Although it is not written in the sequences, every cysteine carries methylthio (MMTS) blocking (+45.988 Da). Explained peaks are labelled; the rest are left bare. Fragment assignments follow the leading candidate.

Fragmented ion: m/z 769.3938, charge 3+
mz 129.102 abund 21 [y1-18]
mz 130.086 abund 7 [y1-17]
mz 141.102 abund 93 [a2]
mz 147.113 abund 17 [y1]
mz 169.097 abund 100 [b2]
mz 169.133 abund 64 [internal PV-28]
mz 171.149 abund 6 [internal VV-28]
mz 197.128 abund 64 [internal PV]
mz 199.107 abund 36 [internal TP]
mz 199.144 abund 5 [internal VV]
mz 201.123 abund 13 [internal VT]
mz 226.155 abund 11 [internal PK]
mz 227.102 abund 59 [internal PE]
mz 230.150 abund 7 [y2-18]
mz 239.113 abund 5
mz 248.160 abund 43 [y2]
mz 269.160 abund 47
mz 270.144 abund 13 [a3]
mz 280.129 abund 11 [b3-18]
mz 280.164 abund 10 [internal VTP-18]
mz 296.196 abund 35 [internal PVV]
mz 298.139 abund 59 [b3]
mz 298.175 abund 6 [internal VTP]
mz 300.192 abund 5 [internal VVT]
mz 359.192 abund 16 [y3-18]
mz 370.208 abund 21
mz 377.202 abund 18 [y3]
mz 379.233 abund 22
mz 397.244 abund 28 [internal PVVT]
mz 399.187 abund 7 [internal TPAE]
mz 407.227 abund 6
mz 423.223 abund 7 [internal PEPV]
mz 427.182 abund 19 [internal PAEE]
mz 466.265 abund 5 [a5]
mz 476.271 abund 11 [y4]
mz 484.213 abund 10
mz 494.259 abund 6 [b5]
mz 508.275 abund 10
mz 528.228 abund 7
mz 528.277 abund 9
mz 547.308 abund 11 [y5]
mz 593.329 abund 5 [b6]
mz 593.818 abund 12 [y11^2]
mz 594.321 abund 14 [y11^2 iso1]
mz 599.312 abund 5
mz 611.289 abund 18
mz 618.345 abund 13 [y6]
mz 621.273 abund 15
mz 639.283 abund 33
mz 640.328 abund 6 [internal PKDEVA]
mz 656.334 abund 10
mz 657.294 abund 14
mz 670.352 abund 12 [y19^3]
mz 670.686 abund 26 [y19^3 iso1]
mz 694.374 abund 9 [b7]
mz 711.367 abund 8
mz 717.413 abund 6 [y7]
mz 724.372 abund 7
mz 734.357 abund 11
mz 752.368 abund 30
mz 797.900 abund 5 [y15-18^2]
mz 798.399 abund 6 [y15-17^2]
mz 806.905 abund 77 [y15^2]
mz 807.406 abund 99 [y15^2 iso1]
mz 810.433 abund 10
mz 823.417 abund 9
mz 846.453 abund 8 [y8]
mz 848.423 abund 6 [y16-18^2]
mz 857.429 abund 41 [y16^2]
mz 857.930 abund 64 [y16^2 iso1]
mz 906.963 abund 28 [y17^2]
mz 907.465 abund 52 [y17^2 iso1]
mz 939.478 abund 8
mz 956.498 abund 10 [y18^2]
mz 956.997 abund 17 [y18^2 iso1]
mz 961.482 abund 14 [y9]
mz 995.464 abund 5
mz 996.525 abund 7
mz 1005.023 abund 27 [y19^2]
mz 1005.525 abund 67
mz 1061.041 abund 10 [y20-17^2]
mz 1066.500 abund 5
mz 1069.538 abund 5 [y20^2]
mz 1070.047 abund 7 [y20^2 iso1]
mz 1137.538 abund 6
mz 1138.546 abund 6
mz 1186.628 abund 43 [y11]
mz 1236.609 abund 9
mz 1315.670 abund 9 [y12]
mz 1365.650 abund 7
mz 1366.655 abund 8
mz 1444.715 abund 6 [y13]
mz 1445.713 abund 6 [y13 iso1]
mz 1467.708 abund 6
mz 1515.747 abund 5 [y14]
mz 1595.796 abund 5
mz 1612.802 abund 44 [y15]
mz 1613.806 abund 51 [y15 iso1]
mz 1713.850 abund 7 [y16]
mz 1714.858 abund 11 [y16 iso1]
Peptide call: APEPVVTPAEEPKDEVAAVETK
Probability correct: 0.99
Could also be: none in contention
Molecular formula: C101H164N24O37; Mass error: -4.1 ppm; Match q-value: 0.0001; Taxon: Marchantia polymorpha

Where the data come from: Species of origin: Marchantia polymorpha. The protease here was trypsin. Data were collected with HCD fragmentation on Orbitrap Exploris 480.